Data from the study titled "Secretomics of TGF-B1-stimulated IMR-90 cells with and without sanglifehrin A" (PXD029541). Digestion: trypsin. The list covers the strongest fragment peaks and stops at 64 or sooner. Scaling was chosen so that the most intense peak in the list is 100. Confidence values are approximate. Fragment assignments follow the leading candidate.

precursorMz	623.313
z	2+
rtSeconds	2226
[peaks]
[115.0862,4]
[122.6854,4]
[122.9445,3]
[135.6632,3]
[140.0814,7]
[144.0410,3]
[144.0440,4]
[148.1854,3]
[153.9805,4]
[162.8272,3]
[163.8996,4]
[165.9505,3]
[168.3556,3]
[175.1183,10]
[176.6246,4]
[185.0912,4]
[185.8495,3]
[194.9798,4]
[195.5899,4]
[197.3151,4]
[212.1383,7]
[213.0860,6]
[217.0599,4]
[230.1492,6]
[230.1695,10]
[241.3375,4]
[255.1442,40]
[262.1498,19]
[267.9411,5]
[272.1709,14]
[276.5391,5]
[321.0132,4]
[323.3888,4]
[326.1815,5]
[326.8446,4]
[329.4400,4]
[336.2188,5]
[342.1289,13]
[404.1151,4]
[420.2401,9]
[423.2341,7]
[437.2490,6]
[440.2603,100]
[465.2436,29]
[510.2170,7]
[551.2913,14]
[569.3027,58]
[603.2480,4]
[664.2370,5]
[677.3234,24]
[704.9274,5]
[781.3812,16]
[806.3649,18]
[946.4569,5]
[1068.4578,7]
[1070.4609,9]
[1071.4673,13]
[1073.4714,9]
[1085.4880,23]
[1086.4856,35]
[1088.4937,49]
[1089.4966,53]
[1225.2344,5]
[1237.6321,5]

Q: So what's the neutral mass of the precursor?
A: The expression (m/z − 1.00728) × 2 evaluates to 1244.611 Da.

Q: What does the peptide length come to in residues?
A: It has 8 residues.

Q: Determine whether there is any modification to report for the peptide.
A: Yes, this peptide has a TMTpro tag on the N-terminus and carbamidomethylation on C1.

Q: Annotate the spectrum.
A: 175.1183 -> y1 +R; 272.1709 -> y2 +P; 440.2603 -> y4 +PA; 569.3027 -> y5 +E; 781.3812 -> y7 +PD; 465.2436 -> b1 +[+304.2071]-C[+57.0215]; 677.3234 -> b3 +PD; 806.3649 -> b4 +E; 255.1442 -> y2-NH3; 326.1815 -> y3-NH3; 423.2341 -> y4-NH3; 551.2913 -> y5-H2O; 437.2490 -> a1; 185.0912 -> int PD-CO; 213.0860 -> int PD; 342.1289 -> int PDE; 510.2170 -> int PDEPA

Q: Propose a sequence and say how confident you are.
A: [+304.2071]-C[+57.0215]PDEPAPR, 98%

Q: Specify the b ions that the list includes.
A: b1, b3 and b4.

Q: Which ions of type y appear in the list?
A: y1, y2, y4, y5 and y7.